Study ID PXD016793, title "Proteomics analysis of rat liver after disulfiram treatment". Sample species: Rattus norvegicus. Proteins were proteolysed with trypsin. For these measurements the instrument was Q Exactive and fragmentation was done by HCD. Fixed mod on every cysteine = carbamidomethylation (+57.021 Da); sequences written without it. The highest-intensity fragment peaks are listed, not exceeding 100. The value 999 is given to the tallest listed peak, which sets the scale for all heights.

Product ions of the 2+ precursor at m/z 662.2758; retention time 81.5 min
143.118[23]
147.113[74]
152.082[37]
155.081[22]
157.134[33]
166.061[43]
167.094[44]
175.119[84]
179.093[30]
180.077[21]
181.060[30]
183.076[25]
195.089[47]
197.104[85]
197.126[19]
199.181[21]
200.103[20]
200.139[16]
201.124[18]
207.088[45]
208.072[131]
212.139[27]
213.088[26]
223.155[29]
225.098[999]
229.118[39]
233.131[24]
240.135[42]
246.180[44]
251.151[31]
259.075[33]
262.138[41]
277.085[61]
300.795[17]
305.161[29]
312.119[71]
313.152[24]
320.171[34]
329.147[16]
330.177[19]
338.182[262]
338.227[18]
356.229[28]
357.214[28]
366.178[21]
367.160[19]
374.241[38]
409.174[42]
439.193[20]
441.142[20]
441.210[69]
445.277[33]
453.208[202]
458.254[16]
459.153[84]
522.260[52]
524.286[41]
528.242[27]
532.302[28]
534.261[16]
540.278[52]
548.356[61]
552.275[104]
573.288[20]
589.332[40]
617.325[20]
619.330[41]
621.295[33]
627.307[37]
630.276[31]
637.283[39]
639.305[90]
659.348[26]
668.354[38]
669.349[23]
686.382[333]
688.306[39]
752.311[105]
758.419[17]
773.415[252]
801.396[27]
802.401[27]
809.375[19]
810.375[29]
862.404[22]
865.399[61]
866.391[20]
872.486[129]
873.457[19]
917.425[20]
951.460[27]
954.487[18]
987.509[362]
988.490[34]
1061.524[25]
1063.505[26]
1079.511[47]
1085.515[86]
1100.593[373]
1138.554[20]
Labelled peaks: 147.113 y1 | 262.138 y2 | 409.174 y3 | 522.260 y4 | 637.283 y5 | 752.311 y6 | 865.399 y7 | 183.076 b2 | 312.119 b3 | 459.153 b4 | 573.288 y5-CH4SO | 801.396 y7-CH4SO | 441.142 b4-H2O | 155.081 a2 | 630.276 p-CH4SO^2 | 802.401 y7-CH4SO M+1
Possible identities:
#1 [Gln->pyro-Glu]-QAEM[Oxidation]LDDLM[Oxidation]DK (confidence 90%)
Modifications: cyclisation to pyroglutamate on the N-terminus, oxidation on M4 and oxidation on M9 | Formula: C53H86N12O23S2 | Error: +0.0 ppm | Bonds covered: 9 of 10 | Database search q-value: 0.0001 | Protein: Adenylate kinase 2, mitochondrial (Ak2, P29410) | Position in protein: 107-117 | Species: Rattus norvegicus | Stretches of unproven order: Q1-A2